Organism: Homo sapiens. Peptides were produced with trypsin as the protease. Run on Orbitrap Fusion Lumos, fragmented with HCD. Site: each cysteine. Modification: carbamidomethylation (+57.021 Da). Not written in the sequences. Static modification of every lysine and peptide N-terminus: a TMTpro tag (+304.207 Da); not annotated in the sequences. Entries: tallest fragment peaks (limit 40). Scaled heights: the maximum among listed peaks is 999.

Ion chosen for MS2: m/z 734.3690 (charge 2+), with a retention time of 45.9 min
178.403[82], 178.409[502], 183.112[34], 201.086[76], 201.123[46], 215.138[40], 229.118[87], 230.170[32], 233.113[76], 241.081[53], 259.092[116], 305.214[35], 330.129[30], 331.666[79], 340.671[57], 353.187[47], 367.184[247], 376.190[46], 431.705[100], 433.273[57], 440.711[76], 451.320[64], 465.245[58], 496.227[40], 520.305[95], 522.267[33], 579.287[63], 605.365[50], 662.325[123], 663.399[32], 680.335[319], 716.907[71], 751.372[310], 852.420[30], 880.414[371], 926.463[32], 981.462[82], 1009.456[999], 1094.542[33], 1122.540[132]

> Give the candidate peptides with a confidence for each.
CGGTAEEILDV
Confidence: 0.99
Other possibilities: none found

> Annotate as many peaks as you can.
233.113 (y2) | 465.245 (b1) | 522.267 (b2) | 579.287 (b3) | 680.335 (b4) | 751.372 (b5) | 880.414 (b6) | 1009.456 (b7) | 1122.540 (b8) | 662.325 (b4-H2O) | 852.420 (a6) | 981.462 (a7) | 1094.542 (a8) | 201.086 (int. AE) | 201.123 (int. LD-CO) | 229.118 (int. LD) | 241.081 (int. EE-H2O) | 259.092 (int. EE) | 330.129 (int. AEE) | 305.214 (tag ion)

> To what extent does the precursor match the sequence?
The calculated m/z is 734.3697, so the error is -0.9 ppm.